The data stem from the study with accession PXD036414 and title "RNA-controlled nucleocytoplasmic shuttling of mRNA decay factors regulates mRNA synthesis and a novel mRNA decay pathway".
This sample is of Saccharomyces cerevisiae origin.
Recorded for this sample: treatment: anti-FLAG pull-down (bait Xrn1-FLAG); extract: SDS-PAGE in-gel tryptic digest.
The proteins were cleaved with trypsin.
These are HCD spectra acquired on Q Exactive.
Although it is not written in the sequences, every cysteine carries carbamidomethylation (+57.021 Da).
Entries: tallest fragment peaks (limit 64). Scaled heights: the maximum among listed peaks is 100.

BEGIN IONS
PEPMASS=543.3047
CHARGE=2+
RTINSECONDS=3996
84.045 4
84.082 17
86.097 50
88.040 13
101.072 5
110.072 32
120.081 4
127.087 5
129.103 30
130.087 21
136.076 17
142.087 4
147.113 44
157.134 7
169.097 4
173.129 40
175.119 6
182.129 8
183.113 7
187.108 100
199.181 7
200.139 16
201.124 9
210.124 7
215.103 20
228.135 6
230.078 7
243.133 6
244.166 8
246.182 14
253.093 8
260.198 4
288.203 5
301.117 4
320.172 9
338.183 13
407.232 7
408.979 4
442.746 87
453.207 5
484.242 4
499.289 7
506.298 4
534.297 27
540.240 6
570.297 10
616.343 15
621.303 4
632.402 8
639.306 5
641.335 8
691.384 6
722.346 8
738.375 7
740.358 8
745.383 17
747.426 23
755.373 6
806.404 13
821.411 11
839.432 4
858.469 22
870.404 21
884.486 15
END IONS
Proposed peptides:
* SLHDSLSVVK selected as M+1: probable, 90%
* QVIEAQEIR: unlikely, 5%
PTMs: none | Calculated monoisotopic mass: 1083.5924 Da | Intensity explained: 64% | Observed mass: 1084.595 Da (M+1 peak)
Assignments, taking the likeliest candidate: [(84.082, "immonium K-NH3"), (86.097, "immonium L/I"), (88.040, "immonium D"), (110.072, "immonium H"), (129.103, "y1-H2O"), (130.087, "y1-NH3"), (147.113, "y1"), (169.097, "internal-SV-H2O"), (173.129, "a2"), (183.113, "b2-H2O"), (187.108, "internal-SV"), (201.124, "b2"), (246.182, "y2"), (253.093, "internal-HD"), (320.172, "b3-H2O"), (338.183, "b3"), (442.746, "y8++"), (453.207, "b4"), (499.289, "y9++"), (540.240, "b5"), (632.402, "y6"), (722.346, "b7-H2O"), (740.358, "b7"), (747.426, "y7"), (821.411, "b8-H2O"), (839.432, "b8"), (884.486, "y8")]
Another precursor seems to contribute: DVDNAYM[Oxidation]IK (2+), giving b2 215.103, y2 260.198, y3 407.232, y4 570.297, y5 641.335, y6 755.373, y7 870.404